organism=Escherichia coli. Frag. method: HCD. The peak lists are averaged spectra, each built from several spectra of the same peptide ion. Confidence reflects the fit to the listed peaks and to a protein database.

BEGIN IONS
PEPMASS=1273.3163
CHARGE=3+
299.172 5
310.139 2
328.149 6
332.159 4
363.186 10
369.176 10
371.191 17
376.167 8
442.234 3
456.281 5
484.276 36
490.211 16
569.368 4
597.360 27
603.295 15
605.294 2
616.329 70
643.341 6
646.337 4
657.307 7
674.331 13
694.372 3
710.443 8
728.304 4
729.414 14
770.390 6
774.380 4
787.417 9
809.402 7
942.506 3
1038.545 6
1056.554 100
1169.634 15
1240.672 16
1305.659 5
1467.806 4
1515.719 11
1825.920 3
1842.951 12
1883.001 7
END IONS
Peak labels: {"y3": 363.186, "y6": 616.329, "y7": 729.414, "y10": 1056.554, "y11": 1169.634, "y12": 1240.672, "b5": 484.276, "b6": 597.360, "b7": 710.443, "y10-H2O": 1038.545, "y17-H2O": 1825.920, "a5": 456.281, "a6": 569.368, "int. PTE-H2O": 310.139, "int. PTE": 328.149, "int. PGVD": 369.176, "int. PMF": 376.167}
Top hit: AIIDAILN[Deamidated]GSLDN[Deamidated]AETFTLPMFN[Deamidated]LAIPTELPGVDTK [fairly confident]
Elemental formula: C172H273N37O58S
Matched intensity: 67%
Cleavages seen: 9 of 35
Taxon: Escherichia coli
Residues the ladder does not order: A1-A5, N8-L24, P27-E29, P31-V33, D34-K36